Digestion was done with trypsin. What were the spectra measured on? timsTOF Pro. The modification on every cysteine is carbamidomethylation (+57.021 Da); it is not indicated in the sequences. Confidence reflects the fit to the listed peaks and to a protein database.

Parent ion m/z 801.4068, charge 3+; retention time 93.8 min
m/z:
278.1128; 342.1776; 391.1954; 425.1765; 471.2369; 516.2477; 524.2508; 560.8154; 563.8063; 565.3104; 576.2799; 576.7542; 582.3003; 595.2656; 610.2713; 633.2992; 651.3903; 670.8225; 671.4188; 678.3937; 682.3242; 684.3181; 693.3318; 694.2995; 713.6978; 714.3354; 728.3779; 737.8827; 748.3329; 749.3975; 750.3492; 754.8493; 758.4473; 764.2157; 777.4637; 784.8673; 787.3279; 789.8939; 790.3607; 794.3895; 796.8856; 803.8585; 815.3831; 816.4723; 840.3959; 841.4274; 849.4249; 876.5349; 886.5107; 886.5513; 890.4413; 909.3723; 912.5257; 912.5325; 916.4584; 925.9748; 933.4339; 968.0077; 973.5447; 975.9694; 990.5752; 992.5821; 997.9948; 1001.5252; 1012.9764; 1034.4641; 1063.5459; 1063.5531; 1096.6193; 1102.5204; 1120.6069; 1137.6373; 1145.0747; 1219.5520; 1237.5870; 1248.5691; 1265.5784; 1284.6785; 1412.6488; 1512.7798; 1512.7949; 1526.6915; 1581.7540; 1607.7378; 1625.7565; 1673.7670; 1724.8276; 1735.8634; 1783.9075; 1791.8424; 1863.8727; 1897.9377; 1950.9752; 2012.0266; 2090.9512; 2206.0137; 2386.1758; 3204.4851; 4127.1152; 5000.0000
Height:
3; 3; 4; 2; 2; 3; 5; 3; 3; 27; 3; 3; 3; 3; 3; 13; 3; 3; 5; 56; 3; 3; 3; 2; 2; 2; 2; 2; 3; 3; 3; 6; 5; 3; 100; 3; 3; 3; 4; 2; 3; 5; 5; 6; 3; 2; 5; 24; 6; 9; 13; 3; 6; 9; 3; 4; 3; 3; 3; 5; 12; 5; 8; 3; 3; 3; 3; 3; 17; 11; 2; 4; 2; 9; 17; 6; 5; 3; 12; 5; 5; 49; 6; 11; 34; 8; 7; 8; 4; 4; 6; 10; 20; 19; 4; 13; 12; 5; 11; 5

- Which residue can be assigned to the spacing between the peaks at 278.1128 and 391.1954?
  That is a gap of 113.0826, so it matches leucine or isoleucine (L/I) (residue mass 113.0841).

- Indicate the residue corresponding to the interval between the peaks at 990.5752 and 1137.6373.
  The gap comes to 147.0621. The residue that fits is phenylalanine (F), residue mass 147.0684.

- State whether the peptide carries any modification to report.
  No, nothing to report.

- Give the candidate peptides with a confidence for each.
  1) GGYLIDRDPDYFNVVLNYLR (prob. 99%)

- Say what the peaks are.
  y4 = 565.3104, y5 +L = 678.3937, y6 +V = 777.4637, y7 +V = 876.5349, y8 +N = 990.5752, y9 +F = 1137.6373, y12 +PDY = 1512.7798, y14 +RD = 1783.9075, y16 +ID = 2012.0266, b3 +GGY = 278.1128, b4 +L = 391.1954, b8 = 890.4413, b10 +PD = 1102.5204, b11 +Y = 1265.5784, b11(2+) = 633.2992, b12 +F = 1412.6488, b13 +N = 1526.6915, b14 +V = 1625.7565, b15 +V = 1724.8276, y8-NH3 = 973.5447, y9-NH3 = 1120.6069, y9-NH3(2+) = 560.8154, y16-NH3(2+) = 997.9948, b11-NH3 = 1248.5691, b13-H2O(2+) = 754.8493, b14-H2O = 1607.7378, a11 = 1237.5870, internal YFNV = 524.2508